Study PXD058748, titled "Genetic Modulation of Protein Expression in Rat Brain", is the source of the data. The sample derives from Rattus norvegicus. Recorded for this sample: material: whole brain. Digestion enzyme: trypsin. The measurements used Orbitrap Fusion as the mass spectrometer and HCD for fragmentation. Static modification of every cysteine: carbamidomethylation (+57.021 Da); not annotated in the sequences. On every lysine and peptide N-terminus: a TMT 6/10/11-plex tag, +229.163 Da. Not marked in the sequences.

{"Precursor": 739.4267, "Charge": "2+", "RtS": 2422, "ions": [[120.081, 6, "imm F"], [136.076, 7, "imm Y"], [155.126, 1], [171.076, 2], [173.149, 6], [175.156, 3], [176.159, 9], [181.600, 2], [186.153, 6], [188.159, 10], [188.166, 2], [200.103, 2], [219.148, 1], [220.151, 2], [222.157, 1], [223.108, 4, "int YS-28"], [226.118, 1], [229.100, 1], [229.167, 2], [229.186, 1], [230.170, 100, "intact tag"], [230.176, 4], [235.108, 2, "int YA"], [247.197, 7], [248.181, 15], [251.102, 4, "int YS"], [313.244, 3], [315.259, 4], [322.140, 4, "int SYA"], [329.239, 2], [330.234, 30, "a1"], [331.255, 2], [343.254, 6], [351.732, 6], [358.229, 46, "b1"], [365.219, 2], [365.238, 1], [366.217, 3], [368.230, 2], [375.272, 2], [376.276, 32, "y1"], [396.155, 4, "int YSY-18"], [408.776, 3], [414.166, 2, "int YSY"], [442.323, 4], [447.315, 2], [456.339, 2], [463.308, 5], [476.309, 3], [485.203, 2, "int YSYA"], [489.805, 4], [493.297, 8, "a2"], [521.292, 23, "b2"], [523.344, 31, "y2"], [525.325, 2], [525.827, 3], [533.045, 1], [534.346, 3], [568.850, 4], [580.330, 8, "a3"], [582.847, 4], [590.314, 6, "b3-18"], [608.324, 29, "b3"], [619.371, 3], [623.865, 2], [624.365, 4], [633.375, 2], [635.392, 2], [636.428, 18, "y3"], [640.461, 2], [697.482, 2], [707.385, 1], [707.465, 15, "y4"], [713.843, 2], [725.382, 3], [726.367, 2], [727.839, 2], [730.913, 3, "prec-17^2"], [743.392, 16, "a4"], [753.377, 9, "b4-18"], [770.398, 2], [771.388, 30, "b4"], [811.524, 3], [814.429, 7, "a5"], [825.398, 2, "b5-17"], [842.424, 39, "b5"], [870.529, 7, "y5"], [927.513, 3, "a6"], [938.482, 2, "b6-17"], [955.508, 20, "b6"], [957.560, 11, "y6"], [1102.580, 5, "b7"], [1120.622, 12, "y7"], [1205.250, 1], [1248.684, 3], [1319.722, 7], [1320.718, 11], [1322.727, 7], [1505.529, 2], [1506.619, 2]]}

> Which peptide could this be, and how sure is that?
QYSYALFK (confident)